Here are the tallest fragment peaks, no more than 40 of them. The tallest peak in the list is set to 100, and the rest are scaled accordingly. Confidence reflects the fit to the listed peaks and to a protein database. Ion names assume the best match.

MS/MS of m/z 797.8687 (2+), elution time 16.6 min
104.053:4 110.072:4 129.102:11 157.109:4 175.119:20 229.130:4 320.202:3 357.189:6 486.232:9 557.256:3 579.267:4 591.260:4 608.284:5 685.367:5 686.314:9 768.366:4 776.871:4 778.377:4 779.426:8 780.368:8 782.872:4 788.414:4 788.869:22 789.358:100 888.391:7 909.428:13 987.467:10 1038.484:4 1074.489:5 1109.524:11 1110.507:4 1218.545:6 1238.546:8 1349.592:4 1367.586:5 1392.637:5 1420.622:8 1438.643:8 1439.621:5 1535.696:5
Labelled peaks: 175.12 [y1], 608.28 [y6], 778.38 [y8], 909.43 [y9], 1038.48 [y10], 1109.52 [y11], 1238.55 [y12], 1367.59 [y13], 1438.64 [y14], 357.19 [b3], 486.23 [b4], 686.31 [b6], 888.39 [b8], 987.47 [b9], 1074.49 [b10], 1218.55 [b12], 1349.59 [b13], 1420.62 [b14], 157.11 [y1-H2O], 229.13 [y2-NH3], 591.26 [y6-NH3], 557.26 [b11-H2O(2+)], 1392.64 [a14], 788.87 [prec-H2O(2+)], 789.36 [prec-NH3(2+)], 104.05 [M immonium]
Proposed peptide: RAEEAEMAVSGSMAR - almost certain
Modifications: none
Formula: C62H107N21O24S2
Precursor mass error: -0.7 ppm
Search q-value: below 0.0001
Source protein: Uncharacterized protein (Amuc_0231, B2UMC5)
Neutral mass: 1593.723 Da

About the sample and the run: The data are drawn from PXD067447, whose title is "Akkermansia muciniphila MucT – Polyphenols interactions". The origin of the sample is Akkermansia muciniphila ATCC BAA-835. Experimental condition: strain: MucT (ATCC BAA-835); material: cells; medium: basal medium; treatment: vehicle control; time: 12 h. Digestion protease: trypsin. The spectra come from Orbitrap Exploris 480, and fragmentation was by HCD.